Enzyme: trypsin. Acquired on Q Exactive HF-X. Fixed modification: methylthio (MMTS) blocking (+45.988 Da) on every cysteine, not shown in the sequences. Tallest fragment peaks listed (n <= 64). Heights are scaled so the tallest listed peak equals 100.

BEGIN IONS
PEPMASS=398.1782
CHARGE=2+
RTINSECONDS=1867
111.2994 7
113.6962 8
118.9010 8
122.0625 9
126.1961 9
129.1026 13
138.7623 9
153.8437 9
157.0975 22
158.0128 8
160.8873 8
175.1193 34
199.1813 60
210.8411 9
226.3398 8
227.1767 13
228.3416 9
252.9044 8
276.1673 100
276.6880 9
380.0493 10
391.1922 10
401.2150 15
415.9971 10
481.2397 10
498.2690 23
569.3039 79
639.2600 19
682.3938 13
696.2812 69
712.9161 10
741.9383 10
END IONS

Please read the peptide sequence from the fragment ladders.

Taking the precursor at m/z 398.1782 with its charge of 2+, we get a neutral mass of 794.342 Da.

y ions: C-terminus first, starting mass water plus a proton (19.018):
y1 175.1193: +156.1015 = R
y2 276.1673: +101.0480 = T
y3 391.1922: +115.0249 = D
y5 639.2600: +248.0678 = a gap that may be C(+45.99) + V, or M(+15.99) + T (this step gives no order)
y6 696.2812: +57.0212 = G
Whole peptide (MH+) minus the last y ion: 99.07 = V

The steps fix VG[248.0678]DTR, where a mass stands for residues that they leave open.

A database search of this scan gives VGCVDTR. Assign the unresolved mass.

The gap of 248.0678 is C(mmts)V, calculated 248.065.
Whole peptide: calculated 794.341 Da, measured 794.342.

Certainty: very high
Fragment matches: y1 175.1193 | y2 276.1673 | y3 391.1922 | y5 639.2600 | y6 696.2812 | b2 157.0975 | a2 129.1026
Another precursor seems to contribute: IIAPPER, charge 2, m/z 398.24; its peaks: b2 227.1767 | y3 401.2150 | y4 498.2690 | y5 569.3039 | y6 682.3938